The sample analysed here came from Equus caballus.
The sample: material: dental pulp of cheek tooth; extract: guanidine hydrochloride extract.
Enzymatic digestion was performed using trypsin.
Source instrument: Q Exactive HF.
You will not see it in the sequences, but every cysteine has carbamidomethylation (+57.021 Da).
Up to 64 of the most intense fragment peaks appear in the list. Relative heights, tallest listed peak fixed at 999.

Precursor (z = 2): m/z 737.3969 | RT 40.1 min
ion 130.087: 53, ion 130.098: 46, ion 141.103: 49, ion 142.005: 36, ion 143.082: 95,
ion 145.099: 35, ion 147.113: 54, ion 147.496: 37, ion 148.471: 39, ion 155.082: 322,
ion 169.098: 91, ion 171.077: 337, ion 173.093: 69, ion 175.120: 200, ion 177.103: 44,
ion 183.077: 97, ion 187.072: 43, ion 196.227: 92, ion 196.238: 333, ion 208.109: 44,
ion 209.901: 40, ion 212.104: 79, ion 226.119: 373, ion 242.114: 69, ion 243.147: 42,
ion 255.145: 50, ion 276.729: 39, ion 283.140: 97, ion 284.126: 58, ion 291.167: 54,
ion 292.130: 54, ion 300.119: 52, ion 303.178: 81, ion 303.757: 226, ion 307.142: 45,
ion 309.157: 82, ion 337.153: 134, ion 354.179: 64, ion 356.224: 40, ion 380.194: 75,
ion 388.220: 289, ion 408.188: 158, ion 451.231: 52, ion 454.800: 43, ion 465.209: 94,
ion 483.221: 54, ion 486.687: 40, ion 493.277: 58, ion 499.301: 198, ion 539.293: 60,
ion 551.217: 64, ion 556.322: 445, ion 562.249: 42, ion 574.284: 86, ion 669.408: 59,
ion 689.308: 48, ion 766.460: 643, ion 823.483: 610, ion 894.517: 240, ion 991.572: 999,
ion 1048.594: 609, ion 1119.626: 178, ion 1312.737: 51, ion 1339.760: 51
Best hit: EAGPAGPAGPIGPVGAR (very high)
PTMs: none
Monoisotopic mass: 1472.7736 Da
Intensity explained: 66%
Backbone bonds with an ion: 11 of 16
Organism: Equus caballus
Measured neutral mass: 1472.779 Da
Cleavage: one end was not made by the enzyme
Marked peaks:
m/z 175.120: y1
m/z 303.178: y3
m/z 499.301: y5
m/z 556.322: y6
m/z 669.408: y7
m/z 766.460: y8
m/z 823.483: y9
m/z 894.517: y10
m/z 991.572: y11
m/z 1048.594: y12
m/z 1119.626: y13
m/z 483.221: b6
m/z 539.293: y6-NH3
m/z 183.077: b2-H2O
m/z 337.153: b4-H2O
m/z 408.188: b5-H2O
m/z 465.209: b6-H2O
m/z 173.093: a2
m/z 141.103: internal PA-CO
m/z 155.082: internal GP
m/z 169.098: internal PA
m/z 226.119: internal AGP
m/z 283.140: internal GPAG
m/z 451.231: internal PAGPAG
m/z 493.277: internal PAGPIG